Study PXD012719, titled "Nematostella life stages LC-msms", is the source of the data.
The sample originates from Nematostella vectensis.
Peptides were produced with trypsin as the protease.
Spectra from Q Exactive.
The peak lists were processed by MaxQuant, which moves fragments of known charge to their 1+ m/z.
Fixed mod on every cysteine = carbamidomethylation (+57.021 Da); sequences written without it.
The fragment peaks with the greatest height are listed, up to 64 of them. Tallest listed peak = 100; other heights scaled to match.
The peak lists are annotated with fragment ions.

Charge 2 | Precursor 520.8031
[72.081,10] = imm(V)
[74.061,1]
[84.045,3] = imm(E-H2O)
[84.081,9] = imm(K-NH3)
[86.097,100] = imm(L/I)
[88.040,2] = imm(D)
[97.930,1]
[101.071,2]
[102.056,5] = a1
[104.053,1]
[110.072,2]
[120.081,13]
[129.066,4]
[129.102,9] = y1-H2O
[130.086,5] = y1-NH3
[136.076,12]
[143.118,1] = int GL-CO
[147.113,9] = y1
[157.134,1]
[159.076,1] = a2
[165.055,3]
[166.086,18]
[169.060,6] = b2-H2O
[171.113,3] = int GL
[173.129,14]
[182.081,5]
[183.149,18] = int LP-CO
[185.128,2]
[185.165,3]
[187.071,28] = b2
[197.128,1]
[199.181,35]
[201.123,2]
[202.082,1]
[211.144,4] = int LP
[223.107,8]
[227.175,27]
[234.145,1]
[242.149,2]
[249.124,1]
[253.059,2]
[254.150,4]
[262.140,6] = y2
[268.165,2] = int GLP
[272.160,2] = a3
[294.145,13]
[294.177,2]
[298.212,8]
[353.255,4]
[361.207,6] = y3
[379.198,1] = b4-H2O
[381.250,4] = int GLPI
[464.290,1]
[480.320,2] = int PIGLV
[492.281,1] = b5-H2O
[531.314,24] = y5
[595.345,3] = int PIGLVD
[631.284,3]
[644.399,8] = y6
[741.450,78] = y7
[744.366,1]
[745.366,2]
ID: EGLPIGLVDK
Probability correct: 99%
Also possible: none in contention
Formula: C47H81N11O15; Mass error: +0.3 ppm; Matched intensity: 63%; Bond coverage: 7 of 9; From protein: Uncharacterized protein (NEMVEDRAFT_v1g245778, A7SJY6); Residues the ladder does not order: E1-G2, G6-L7